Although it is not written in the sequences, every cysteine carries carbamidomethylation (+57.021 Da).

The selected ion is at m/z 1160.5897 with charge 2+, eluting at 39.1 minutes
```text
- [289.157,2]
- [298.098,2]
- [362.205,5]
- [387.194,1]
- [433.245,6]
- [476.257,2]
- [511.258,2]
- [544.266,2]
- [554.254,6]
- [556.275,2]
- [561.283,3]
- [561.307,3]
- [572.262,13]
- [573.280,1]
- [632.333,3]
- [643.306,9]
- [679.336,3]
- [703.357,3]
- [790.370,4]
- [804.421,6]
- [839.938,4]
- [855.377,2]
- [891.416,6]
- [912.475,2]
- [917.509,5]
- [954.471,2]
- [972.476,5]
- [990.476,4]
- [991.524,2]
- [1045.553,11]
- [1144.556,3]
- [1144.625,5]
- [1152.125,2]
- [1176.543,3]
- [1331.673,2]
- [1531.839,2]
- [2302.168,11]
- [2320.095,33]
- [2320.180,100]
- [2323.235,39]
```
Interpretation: ASQEGVAFTVGEVQITAAGAAGSAK
P(correct): 99%
Modified residues: none | Chemical formula: C99H162N28O36 | Error: -2.5 ppm | Share of listed intensity explained: 61% | Source protein: TonB-dependent receptor (CCNA_01859, A0A0H3C8C8) | Organism: Caulobacter vibrioides
Ion assignments: 362.21 y4, 433.25 y5, 544.27 y7-NH3, 554.25 b6-H2O, 561.31 y7, 572.26 b6, 632.33 y8, 643.31 b7, 790.37 b8, 804.42 y10, 891.42 b9, 917.51 y11, 972.48 b10-H2O, 990.48 b10, 1045.55 y12, 1144.63 y13, 1176.54 b12, 2320.18 p

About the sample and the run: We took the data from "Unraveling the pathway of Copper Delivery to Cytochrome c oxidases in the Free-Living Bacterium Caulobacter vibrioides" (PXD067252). This one is from Caulobacter vibrioides NA1000. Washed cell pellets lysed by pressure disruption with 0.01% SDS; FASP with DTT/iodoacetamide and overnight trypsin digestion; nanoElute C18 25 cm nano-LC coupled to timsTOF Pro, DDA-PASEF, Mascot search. Sample details: strain: NA1000; material: whole cells. Digestion was done with trypsin. The instrument in this experiment was timsTOF Pro.